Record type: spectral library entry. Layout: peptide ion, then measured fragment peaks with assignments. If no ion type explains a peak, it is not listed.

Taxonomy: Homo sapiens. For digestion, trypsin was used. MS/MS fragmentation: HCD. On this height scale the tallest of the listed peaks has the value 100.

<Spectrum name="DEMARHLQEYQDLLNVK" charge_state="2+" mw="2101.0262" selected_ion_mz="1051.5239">
<x>110.070 129.100 130.086 136.075 147.112 228.134 246.181 341.217 343.197 360.224 473.307 555.752 586.391 603.255 637.282 701.312 701.421 740.312 758.826 815.368 825.405 853.398 871.911 920.419 928.932 978.466 981.459 985.499 992.534 994.005 1042.521 1043.008 1110.497 1121.589 1249.632 1273.567 1401.625 1516.645 1629.736 1714.815 1742.812 1856.850</x>
<relInt>5 13 6 9 13 6 13 5 13 36 18 4 31 11 6 16 6 7 100 64 4 14 32 8 69 46 16 4 6 29 18 48 16 5 6 13 13 39 13 6 22 7</relInt>
<ion>"imm(H)" "y1-H2O" "y1-NH3" "imm(Y)" "y1" "int(LN)" "y2" "int(LLN)" "y3-NH3" "y3" "y4" "b9++" "y5" "b5" "b10++" "b11++" "y6" "b6" "b12++" "b13++" "a7" "b7" "b14++" "b15-NH3++" "b15++" "b16++" "b8" "y16-NH3++" "y8" "y16++" "prec-H2O++" "prec-NH3++" "b9" "y9" "y10" "b10" "b11" "b12" "b13" "a14" "b14" "b15"</ion>
</Spectrum>
Probability: 0.99